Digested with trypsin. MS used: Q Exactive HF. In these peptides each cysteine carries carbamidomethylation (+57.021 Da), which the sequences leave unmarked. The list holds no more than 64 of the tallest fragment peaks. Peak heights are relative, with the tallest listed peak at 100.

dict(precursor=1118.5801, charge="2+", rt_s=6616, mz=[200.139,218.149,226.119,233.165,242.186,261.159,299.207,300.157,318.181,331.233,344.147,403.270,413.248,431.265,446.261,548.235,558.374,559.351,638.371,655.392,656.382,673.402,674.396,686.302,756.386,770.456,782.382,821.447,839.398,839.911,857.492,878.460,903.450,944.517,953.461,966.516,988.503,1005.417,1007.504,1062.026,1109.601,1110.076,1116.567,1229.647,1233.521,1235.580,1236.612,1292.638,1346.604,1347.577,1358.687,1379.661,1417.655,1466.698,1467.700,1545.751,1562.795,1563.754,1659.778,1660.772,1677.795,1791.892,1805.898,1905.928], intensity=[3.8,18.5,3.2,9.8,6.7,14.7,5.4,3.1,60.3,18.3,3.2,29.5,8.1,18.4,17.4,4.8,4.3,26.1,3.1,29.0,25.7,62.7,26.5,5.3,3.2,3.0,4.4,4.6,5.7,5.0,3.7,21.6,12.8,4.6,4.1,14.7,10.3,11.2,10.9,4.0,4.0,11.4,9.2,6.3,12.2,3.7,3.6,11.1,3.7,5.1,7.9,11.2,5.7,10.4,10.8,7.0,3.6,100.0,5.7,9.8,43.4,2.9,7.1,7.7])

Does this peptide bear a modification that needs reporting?
Modifications to report: none.

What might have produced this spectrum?
1. LFGLKNPSSGDIEGFDIDIAK (confidence 0.99)

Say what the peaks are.
200.139 y2-H2O, 218.149 y2, 233.165 a2, 242.186 int(LK), 261.159 b2, 299.207 int(GLK), 300.157 int(IEG), 318.181 b3, 331.233 y3, 344.147 int(DID), 403.270 a4, 413.248 b4-H2O, 431.265 b4, 446.261 y4, 559.351 b5, 655.392 b6-H2O, 656.382 b6-NH3, 673.402 b6, 770.456 b7, 782.382 y15++, 821.447 y7, 839.398 b16++, 857.492 b8, 878.460 y8, 903.450 y17++, 944.517 b9, 953.461 b18++, 988.503 y19++, 1007.504 y9, 1062.026 y20++, 1110.076 parent-NH3++, 1116.567 b11, 1229.647 b12, 1292.638 y12, 1358.687 b13, 1379.661 y13, 1466.698 y14, 1467.700 y14 iso1, 1545.751 b15-NH3, 1562.795 b15, 1563.754 y15, 1659.778 b16-H2O, 1660.772 b16-NH3, 1677.795 b16, 1805.898 y17, 1905.928 b18